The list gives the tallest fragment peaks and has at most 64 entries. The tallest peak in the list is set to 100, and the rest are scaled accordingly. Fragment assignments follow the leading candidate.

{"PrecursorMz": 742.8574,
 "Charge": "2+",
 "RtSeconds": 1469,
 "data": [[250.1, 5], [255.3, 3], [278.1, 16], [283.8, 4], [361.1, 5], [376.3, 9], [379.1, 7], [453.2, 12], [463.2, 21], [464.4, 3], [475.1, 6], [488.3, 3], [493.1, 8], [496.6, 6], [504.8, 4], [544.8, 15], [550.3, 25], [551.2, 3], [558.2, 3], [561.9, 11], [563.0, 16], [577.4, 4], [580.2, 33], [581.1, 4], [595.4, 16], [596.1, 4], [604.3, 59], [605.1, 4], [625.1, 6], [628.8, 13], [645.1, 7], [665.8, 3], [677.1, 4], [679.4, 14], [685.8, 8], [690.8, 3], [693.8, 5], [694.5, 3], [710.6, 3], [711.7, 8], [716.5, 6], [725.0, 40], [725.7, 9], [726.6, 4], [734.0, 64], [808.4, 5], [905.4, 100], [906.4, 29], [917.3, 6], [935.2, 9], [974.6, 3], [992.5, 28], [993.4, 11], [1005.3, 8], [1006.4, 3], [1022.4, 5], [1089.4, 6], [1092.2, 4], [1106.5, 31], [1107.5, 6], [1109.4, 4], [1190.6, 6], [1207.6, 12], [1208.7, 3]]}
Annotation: 250.1 = a2; 278.1 = b2; 361.1 = b3-H2O; 376.3 = y1; 379.1 = b3; 453.2 = y6++; 463.2 = y2; 464.4 = y2 iso1; 475.1 = b4-H2O; 493.1 = b4; 544.8 = y8-H2O++; 550.3 = y3; 551.2 = y3 iso1; 580.2 = b5; 581.1 = b5 iso1; 595.4 = y9-H2O++; 604.3 = y9++; 679.4 = y4; 685.8 = y10++; 734.0 = p-H2O++; 808.4 = y5; 905.4 = y6; 906.4 = y6 iso1; 917.3 = b8-H2O; 935.2 = b8; 992.5 = y7; 993.4 = y7 iso1; 1005.3 = b9-NH3; 1006.4 = b9-NH3 iso1; 1022.4 = b9; 1106.5 = y8; 1107.5 = y8 iso1; 1109.4 = b10; 1190.6 = y9-NH3; 1207.6 = y9; 1208.7 = y9 iso1
Putative peptide: NYTNSPEESSK[TMT6plex]
Conf.: confident
Lower-ranked matches: none found
Molecular formula: C59[13C]4H98N15[15N]O25
Calculated monoisotopic mass: 1483.6994 Da
Bonds covered: 10 of 10
From protein: Protein IMPACT (IMPACT, Q9P2X3)
Protein positions: 293-303
Protein's organism: Homo sapiens
Measured neutral mass: 1483.700 Da

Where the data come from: Source species: Homo sapiens. Chemoproteomic target identification for a tau-aggregate clearing compound: SH-SY5Y cells were treated with photoaffinity/alkyne probe compounds with or without excess competitor compound, and probe-labelled proteins were enriched and quantified by TMT multiplexing. The study aims to find the protein targets (e.g. ER thioredoxin-domain proteins) that mediate tau aggregate clearance. Sample details: strain: SH-SY5Y; material: cell lysate; extract: streptavidin enrichment of probe-labelled proteins. The peptides result from digestion with trypsin. Precursors were fragmented using CID; instrument: Orbitrap Fusion Lumos. MS2 resolution: low (0.5 m/z tolerance).